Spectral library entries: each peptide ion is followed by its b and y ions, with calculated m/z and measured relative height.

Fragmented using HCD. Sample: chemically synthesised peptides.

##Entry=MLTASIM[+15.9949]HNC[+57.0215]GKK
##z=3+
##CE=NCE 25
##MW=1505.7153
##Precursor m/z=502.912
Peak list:
147.113  6.5 = y1
245.132  15.4 = b2
346.180  1.7 = b3
502.244  1.5 = y8²⁺
545.760  8.4 = y9²⁺
581.279  9.3 = y10²⁺
606.303  1.4 = y5
631.803  100.0 = y11²⁺
688.345  24.6 = y12²⁺
743.362  1.0 = y6
1003.481  1.0 = y8
END

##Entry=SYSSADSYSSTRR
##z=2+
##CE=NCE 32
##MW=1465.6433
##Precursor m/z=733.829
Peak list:
175.119  17.1 = y1
251.103  22.5 = b2
338.135  4.2 = b3
428.717  100.0 = y7²⁺
486.231  6.4 = y8²⁺
565.265  3.2 = y10²⁺
608.781  14.5 = y11²⁺
611.231  4.3 = b6
690.313  4.6 = y12²⁺
856.427  12.1 = y7
971.454  3.8 = y8
1042.491  3.3 = y9
1129.523  4.3 = y10
1216.555  3.7 = y11
1292.539  8.9 = b12
END

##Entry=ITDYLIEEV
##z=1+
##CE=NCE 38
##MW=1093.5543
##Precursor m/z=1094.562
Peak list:
118.086  7.0 = y1
215.139  47.7 = b2
330.166  100.0 = b3
493.229  60.5 = b4
END